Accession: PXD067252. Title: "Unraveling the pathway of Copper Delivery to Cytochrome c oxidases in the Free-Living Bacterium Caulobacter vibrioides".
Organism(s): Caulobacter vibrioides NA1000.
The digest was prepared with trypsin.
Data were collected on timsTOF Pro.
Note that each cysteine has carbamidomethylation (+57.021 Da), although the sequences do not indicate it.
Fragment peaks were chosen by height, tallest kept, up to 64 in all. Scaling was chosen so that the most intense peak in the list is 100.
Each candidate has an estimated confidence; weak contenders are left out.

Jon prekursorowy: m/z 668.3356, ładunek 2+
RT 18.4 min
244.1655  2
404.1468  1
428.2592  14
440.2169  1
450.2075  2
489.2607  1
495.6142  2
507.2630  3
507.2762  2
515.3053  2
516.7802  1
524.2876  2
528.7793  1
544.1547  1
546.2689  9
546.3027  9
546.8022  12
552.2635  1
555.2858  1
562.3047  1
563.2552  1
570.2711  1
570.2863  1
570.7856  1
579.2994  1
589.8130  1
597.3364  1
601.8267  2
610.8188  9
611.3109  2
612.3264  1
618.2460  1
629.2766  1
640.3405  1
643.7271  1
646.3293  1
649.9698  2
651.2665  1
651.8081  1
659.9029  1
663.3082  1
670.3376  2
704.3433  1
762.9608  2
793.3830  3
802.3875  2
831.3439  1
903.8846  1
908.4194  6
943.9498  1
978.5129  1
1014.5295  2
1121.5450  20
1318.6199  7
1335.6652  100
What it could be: {"DEPPRTPDGPVR": "90%"}
Modifications: none
Chemical formula: C56H90N18O20
Precursor mass error: -0.9 ppm
Share of listed intensity explained: 62%
Cleavages seen: 5 of 11
Protein's organism: Caulobacter vibrioides
Observed mass: 1334.657 Da
Residues whose order the peaks leave open: P3-T6, G9-R12
Matched peaks: 428.2592 y4, 489.2607 y9-NH3^2+, 546.3027 y10^2+, 546.8022 y10^2+ M+1, 601.8267 y11-H2O^2+, 610.8188 y11^2+, 640.3405 y6, 793.3830 b7, 908.4194 b8, 1335.6652 precursor